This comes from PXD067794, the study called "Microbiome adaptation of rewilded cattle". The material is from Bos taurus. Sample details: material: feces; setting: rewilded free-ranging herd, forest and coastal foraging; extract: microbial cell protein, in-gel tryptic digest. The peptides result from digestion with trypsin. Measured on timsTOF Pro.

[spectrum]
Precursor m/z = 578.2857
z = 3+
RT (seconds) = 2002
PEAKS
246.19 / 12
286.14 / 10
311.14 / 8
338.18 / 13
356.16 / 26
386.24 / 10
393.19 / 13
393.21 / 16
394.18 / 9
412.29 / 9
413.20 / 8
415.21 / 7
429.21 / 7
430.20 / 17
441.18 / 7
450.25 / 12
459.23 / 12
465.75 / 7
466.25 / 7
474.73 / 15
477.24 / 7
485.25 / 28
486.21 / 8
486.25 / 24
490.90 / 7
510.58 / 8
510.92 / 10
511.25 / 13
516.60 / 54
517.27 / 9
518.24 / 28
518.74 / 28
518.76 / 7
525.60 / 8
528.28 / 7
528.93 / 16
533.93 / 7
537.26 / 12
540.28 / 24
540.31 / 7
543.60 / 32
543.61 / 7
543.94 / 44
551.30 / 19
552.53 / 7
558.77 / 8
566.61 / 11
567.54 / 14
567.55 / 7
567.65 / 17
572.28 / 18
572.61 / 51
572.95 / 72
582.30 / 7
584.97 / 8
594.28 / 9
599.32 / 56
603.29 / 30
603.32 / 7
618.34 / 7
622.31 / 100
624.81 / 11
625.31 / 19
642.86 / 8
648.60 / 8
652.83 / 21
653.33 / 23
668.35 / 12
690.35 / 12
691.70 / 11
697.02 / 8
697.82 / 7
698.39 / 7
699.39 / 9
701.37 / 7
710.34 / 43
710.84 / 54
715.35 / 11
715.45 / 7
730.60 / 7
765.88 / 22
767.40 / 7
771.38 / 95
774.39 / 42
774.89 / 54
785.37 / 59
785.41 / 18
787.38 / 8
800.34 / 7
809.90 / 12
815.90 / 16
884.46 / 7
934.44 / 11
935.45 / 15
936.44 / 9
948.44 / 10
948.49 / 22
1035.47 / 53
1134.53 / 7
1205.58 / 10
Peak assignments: 286.14 int(DVA), 311.14 int(FY), 338.18 y(2)+, 393.21 b(8)++, 429.21 b(4)+, 485.25 y(3)+, 511.25 b(5)-NH3+, 516.60 y(12)+++, 518.24 y(7)++, 518.74 y(7)++ M+1, 528.28 b(5)+, 540.28 y(13)+++, 558.77 y(8)-H2O++, 572.28 precursor-H2O+++, 572.61 precursor-NH3+++, 572.95 precursor-NH3+++ M+1, 594.28 y(9)-H2O++, 599.32 b(6)+, 603.29 y(9)++, 622.31 y(4)+, 624.81 b(11)++, 652.83 y(10)++, 653.33 y(10)++ M+1, 698.39 b(7)+, 710.34 y(11)++, 710.84 y(11)++ M+1, 765.88 y(12)-NH3++, 767.40 b(8)-H2O+, 774.39 y(12)++, 774.89 y(12)++ M+1, 785.37 y(5)+, 785.41 b(8)+, 809.90 y(13)++, 948.44 y(6)+, 948.49 b(9)+, 1035.47 y(7)+, 1134.53 y(8)+, 1205.58 y(9)+
Sequences that fit: {"NAKDVAVSYYHFYR": "99%"}
Modifications: none; Molecular formula: C81H113N21O22; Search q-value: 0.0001; Species: Bos taurus; Neutral mass: 1731.835 Da